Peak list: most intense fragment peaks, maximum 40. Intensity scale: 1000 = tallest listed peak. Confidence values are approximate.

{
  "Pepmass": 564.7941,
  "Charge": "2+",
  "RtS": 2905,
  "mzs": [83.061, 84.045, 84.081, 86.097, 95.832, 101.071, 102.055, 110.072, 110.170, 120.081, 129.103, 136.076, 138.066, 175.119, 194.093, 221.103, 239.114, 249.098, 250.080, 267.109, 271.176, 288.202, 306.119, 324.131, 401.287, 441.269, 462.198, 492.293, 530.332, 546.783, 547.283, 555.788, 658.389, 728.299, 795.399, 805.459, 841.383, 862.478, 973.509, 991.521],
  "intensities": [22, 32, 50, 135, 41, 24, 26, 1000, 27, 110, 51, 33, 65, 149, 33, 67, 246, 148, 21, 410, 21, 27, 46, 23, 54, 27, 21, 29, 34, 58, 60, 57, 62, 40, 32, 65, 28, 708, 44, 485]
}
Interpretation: HEGFQELLR
Est. probability: 0.99
Matched intensity: 87% | Cleavages seen: 8 of 8 | Protein's organism: Homo sapiens | Precursor neutral mass: 1127.574 Da | Termini: one end was not made by the enzyme | Residues whose order the peaks leave open: none
Assignments:
84.045: imm E-18
86.097: imm L/I
101.071: imm Q
102.055: imm E
110.072: imm H
120.081: imm F
175.119: y1
239.114: a2
249.098: b2-18
267.109: b2
271.176: y2-17
288.202: y2
306.119: b3-18
324.131: b3
401.287: y3
462.198: int. EGFQ
530.332: y4
555.788: precursor-18(2+)
658.389: y5
728.299: b6
805.459: y6
841.383: b7
862.478: y7
973.509: y8-18
991.521: y8

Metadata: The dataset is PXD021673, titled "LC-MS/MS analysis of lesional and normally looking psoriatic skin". Taxonomy: Homo sapiens. Sample conditions: material: healthy skin; clinical group: healthy volunteer. The digest was prepared with trypsin. The fragmentation method was HCD, and the measurements were made on Q Exactive.